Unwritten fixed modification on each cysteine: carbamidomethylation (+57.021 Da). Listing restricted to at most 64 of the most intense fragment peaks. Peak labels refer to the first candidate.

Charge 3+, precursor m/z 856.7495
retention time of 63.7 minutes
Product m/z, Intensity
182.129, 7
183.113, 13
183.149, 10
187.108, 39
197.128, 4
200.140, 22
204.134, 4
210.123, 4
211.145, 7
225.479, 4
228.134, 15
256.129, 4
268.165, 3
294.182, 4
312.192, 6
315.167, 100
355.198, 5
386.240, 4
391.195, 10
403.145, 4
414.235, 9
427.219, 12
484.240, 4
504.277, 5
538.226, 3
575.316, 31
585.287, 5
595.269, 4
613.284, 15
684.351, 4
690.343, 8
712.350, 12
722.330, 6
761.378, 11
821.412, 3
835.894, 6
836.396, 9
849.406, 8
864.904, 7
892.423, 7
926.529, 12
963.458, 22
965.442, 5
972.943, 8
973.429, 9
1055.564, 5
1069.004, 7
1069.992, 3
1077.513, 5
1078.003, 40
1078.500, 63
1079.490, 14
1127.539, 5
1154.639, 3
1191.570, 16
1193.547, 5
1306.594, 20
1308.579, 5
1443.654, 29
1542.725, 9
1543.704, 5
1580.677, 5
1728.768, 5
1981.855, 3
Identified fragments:
mz,ion
391.20,y3
504.28,y4
575.32,y5
690.34,y6
761.38,y7
892.42,y8
963.46,y9
1191.57,y11
1306.59,y12
1443.65,y13
722.33,y13²⁺
1542.73,y14
864.90,y16²⁺
972.94,y18²⁺
1078.00,y20²⁺
1127.54,y21²⁺
187.11,b2
315.17,b3
414.24,b4
1069.00,y20-H2O²⁺
386.24,a4
183.15,internal PL-CO
197.13,internal VP
200.14,internal VQ-CO
211.15,internal PL
228.13,internal VQ
294.18,internal PLT-H2O
312.19,internal PLT
403.15,internal TDGE
427.22,internal PLTD
484.24,internal PLTDG
613.28,internal PLTDGE
1078.50,y20²⁺+i
Assignment: SVQVPLTDGEVHDLDAMADAITDR - 0.99
Mods: none | Chemical formula: C107H174N30O41S | Calculated mass: 2567.2173 Da | Error: +3.6 ppm | Explained intensity: 75% | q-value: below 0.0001 | Source protein: Aromatic amino acid aminotransferase (hisC, A0ABY6I8B5) | Location: 129-152 | Organism: Streptomyces peucetius | Measured neutral mass: 2567.227 Da

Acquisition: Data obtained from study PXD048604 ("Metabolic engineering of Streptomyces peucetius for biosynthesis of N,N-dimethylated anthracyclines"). This one is from Streptomyces peucetius subsp. caesius. The proteins underwent trypsin digestion. Fragmentation: HCD; instrument: Q Exactive HF.